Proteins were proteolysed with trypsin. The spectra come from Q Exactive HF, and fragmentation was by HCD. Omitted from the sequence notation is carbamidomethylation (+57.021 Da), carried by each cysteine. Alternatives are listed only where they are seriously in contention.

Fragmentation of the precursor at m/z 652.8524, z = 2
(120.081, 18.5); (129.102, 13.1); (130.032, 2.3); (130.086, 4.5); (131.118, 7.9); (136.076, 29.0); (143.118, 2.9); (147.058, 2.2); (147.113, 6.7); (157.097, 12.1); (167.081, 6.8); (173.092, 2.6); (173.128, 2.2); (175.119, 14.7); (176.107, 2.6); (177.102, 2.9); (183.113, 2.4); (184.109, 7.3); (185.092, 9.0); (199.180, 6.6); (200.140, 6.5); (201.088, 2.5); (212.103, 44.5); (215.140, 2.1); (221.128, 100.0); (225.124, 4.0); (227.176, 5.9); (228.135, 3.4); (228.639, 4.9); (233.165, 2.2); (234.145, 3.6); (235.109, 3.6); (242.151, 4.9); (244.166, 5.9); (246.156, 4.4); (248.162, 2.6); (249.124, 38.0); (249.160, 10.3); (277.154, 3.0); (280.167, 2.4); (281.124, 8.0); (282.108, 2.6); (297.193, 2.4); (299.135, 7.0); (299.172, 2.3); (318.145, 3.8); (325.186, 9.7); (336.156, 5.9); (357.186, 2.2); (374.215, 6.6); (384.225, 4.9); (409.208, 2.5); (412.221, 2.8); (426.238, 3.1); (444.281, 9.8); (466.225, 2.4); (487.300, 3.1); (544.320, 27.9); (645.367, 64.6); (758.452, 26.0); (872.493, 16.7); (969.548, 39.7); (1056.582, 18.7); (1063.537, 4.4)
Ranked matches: {"TFSPNITGIQAR": "99%"}
Formula: C57H93N17O18; Share of listed intensity explained: 76%; Bond coverage: 10 of 11
Peaks accounted for:
F immonium: 120.081
int. SP-CO: 157.097
int. SP-H2O: 167.081
y1: 175.119
int. PN-CO: 184.109
int. SP: 185.092
int. NI-CO: 200.140
int. PN: 212.103
int. IT: 215.140
a2: 221.128
int. NI: 228.135
int. FS: 235.109
int. IQ: 242.151
y2: 246.156
b2: 249.124
int. SPN-H2O: 281.124
int. SPN: 299.135
int. GIQ: 299.172
b3-H2O: 318.145
int. PNI: 325.186
b3: 336.156
y3-NH3: 357.186
y3: 374.215
int. SPNI: 412.221
int. PNIT: 426.238
y4: 487.300
y5: 544.320
y6: 645.367
y7: 758.452
y8: 872.493
y9: 969.548
y10: 1056.582